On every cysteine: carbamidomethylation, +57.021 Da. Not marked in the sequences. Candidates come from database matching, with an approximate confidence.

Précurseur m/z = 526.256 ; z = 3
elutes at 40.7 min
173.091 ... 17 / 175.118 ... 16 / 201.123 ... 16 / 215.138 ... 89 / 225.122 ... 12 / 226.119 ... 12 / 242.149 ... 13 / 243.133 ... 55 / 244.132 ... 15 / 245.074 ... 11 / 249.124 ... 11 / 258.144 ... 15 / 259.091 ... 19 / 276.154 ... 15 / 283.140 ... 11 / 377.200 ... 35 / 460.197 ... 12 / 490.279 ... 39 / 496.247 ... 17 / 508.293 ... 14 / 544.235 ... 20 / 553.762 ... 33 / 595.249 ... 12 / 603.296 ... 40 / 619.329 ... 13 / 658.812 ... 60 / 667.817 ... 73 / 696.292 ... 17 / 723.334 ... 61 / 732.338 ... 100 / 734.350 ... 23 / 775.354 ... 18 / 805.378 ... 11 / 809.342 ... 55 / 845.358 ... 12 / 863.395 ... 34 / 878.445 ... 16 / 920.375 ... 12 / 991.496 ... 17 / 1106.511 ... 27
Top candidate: IEEVDKEDEITEK 0.99
Modifications: none
Theoretical neutral mass: 1575.7516 Da
Measured neutral mass: 1575.746 Da
Order not shown by the fragments: E12-K13
Peak assignments:
y12++ 732.338
a2 215.138
y11++ 667.817
y12-H2O++ 723.334
y11-H2O++ 658.812
b2 243.133
y10++ 603.296
y4 490.279
y3 377.200
y7 863.395
y9++ 553.762
y9 1106.511
y6 734.350
b9++ 544.235
int. EE 259.091
y8 991.496
y8++ 496.247
y2-H2O 258.144
y2 276.154
y5 619.329
b2-H2O 225.122
int. ED 245.074

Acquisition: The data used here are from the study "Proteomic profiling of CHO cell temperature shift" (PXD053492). Source organism: Cricetulus griseus. Sample details: strain: CHO-K1 (monoclonal antibody producing); material: cells; medium: SFM-II; treatment: temperature shift to 31 °C. The proteins had been digested by trypsin. The fragmentation method was HCD, and the measurements were made on Orbitrap Eclipse.